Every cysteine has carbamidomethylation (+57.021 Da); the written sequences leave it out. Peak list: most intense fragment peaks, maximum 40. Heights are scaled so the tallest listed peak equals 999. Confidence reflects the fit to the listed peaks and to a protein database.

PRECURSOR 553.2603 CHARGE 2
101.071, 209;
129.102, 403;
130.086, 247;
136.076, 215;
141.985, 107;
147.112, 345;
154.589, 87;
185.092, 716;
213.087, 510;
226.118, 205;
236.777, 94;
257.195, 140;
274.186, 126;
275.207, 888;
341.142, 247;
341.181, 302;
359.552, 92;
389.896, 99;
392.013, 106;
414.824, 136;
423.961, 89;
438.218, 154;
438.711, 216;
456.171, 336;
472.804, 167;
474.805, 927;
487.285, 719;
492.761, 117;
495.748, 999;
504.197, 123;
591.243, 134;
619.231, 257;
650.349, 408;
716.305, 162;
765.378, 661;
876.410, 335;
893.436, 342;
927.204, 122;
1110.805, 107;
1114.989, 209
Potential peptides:
* DPQDYPDKK: secure
PTMs: none
Elemental formula: C48H72N12O18
Precursor mass error: -2.4 ppm
Bonds covered: 7 of 8
Protein: DNA polymerase alpha catalytic subunit (POLA1, P09884)
Location: 1142-1150
Species: Homo sapiens
Precursor neutral mass: 1104.506 Da
Stretches of unproven order: P6-D7
Interpreted peaks:
Q immonium	101.071
y1-H2O	129.102
y1-NH3	130.086
Y immonium	136.076
y1	147.112
a2	185.092
b2	213.087
int PQ	226.118
y2-H2O	257.195
y2	275.207
b3	341.142
int PDK	341.181
y7-H2O 2+	438.218
y7-NH3 2+	438.711
b4	456.171
y4	487.285
y8 2+	495.748
a5	591.243
b5	619.231
y5	650.349
y6	765.378
y7-NH3	876.410
y7	893.436

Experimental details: The sample material stems from Homo sapiens. The proteins had been digested by trypsin. The experiment used HCD for fragmentation.